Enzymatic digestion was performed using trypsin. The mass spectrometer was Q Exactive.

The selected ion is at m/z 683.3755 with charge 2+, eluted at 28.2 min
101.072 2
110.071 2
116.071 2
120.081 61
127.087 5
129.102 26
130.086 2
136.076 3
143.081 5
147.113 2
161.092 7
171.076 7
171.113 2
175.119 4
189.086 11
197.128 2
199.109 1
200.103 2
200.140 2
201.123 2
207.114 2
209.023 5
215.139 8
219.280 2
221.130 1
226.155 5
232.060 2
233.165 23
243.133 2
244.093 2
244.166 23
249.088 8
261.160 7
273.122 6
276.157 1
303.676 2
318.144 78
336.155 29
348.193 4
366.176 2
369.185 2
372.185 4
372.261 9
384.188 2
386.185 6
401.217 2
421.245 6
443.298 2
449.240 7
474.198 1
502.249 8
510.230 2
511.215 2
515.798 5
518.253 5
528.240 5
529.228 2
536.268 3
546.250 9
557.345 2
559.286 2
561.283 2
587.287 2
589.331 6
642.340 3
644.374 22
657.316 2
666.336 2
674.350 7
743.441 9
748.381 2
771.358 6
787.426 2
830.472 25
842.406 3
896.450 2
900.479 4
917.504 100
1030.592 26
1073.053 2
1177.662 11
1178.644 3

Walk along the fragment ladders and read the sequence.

The 2+ precursor ion, m/z 683.3755, has neutral mass 1364.736 Da.

The y series goes from the C-terminus, and its starting value is water plus a proton (19.018):
y1 147.113: +128.095 = K
y2 244.166: +97.053 = P
y3 372.261: +128.095 = K
y4 443.298: +71.037 = A
y5 557.345: +114.047 = N
y6 644.374: +87.029 = S
y7 743.441: +99.067 = V
y8 830.472: +87.031 = S
y9 917.504: +87.032 = S
y10 1030.592: +113.088 = L/I
y11 1177.662: +147.070 = F
What remains between the final y ion and the whole peptide (MH+)? 188.08 = possibly G + M, or S + T (order not shown)

b ladder (N-terminus first), start = proton (1.007):
b2 189.086: +188.079 = possibly G + M, or S + T (order not shown)
b3 336.155: +147.069 = F
b4 449.240: +113.085 = L/I
b5 536.268: +87.028 = S

Reading, N- to C-terminus: {188.079}FLSSVSNAKPK (unresolved stretches are given as masses). Read L as L or I.

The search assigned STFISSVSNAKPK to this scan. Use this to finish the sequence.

188.079 Da is ST, whose residues add up to 188.080.
Total: 1364.730 Da calculated, 1364.736 Da from the precursor.

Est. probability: 0.99
Assigned peaks:
  147.11 y1+
  244.17 y2+
  372.26 y3+
  443.30 y4+
  557.35 y5+
  644.37 y6+
  743.44 y7+
  830.47 y8+
  917.50 y9+
  1030.59 y10+
  515.80 y10++
  1177.66 y11+
  589.33 y11++
  189.09 b2+
  336.16 b3+
  449.24 b4+
  536.27 b5+
  129.10 y1-H2O+
  130.09 y1-NH3+
  226.16 y2-H2O+
  900.48 y9-NH3+
  171.08 b2-H2O+
  318.14 b3-H2O+
  161.09 a2+
  421.25 a4+
  200.14 int(AK)
  201.12 int(IS)
  233.17 int(FI-CO)
  261.16 int(FI)
  273.12 int(SNA)
  348.19 int(FIS)
  372.19 int(VSNA)
  401.22 int(SNAK)
  120.08 immonium F